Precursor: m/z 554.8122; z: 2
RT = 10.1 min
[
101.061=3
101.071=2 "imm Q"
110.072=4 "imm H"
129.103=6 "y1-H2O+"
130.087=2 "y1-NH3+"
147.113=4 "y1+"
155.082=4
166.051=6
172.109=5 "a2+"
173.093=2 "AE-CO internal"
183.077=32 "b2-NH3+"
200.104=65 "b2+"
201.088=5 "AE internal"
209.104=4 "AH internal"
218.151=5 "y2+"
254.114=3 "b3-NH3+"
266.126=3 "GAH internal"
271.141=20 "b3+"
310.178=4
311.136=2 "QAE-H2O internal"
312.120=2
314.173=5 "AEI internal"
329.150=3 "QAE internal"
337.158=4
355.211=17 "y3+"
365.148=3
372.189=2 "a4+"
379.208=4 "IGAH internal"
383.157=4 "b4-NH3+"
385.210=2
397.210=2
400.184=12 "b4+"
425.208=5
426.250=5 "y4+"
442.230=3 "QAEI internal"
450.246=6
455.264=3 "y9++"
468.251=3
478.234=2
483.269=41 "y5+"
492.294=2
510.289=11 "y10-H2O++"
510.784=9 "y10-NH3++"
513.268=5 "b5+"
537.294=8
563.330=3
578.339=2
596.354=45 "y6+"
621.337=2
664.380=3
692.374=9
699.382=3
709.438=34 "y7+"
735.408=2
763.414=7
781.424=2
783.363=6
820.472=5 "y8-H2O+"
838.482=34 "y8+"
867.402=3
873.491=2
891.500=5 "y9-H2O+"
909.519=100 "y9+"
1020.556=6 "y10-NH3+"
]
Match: AQAEIIGAHAK - 0.99
PTMs: none
Calculated mass: 1107.6037 Da
Mass error: +5.6 ppm
Share of listed intensity explained: 84%
Protein: Dolichyl-phosphate-mannose-protein mannosyltransferase family protein (DVU_1214, Q72CR9)
Position in protein: 462-472
Protein's organism: Nitratidesulfovibrio vulgaris
Order taken from the database: A1-Q2

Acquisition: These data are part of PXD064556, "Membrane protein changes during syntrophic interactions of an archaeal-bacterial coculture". Organisms in this study: Nitratidesulfovibrio vulgaris str. Hildenborough and Methanococcus maripaludis S2. The sample: material: whole cells; medium: CCMA medium, anaerobic, 37 °C; time: stationary phase. The proteins were cleaved with trypsin. Peptides were fragmented with HCD and the spectra were recorded on Orbitrap Exploris 480.